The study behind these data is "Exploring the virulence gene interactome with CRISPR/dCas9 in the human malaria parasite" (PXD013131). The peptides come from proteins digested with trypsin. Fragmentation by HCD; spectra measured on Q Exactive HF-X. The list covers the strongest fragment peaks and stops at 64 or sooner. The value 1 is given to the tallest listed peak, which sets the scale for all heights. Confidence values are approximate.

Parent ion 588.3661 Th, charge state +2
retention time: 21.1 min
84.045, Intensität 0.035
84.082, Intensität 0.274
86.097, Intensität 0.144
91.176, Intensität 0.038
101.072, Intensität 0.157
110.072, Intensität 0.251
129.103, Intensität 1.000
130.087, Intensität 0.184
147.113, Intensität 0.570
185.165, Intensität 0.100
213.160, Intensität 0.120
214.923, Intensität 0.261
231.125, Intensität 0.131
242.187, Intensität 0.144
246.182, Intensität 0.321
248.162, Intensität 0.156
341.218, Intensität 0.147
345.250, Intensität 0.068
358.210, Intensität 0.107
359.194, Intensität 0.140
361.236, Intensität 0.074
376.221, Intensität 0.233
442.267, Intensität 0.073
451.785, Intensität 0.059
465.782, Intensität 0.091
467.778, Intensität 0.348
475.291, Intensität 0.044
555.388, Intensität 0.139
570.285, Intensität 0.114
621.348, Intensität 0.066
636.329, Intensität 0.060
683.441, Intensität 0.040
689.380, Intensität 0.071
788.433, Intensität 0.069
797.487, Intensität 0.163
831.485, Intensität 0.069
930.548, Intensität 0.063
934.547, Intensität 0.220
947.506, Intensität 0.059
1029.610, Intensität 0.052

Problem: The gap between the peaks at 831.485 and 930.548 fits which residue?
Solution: The step is 99.063; valine (V) has residue mass 99.068 and matches it.

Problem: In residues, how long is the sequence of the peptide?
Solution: Residue count: 10.

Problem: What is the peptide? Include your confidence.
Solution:
#1 LKHNQPIVVK 0.99

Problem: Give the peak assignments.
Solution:
m/z 84.045: imm(Q-NH3)
m/z 84.082: imm(K-NH3)
m/z 86.097: imm(L/I)
m/z 101.072: imm(Q)
m/z 110.072: imm(H)
m/z 129.103: y1-H2O
m/z 130.087: y1-NH3
m/z 147.113: y1
m/z 185.165: internal IV-CO
m/z 213.160: internal IV
m/z 242.187: b2
m/z 246.182: y2
m/z 345.250: y3
m/z 361.236: b3-H2O
m/z 465.782: b8++
m/z 467.778: y8++
m/z 555.388: y5
m/z 621.348: b5
m/z 683.441: y6
m/z 797.487: y7
m/z 831.485: b7
m/z 930.548: b8
m/z 934.547: y8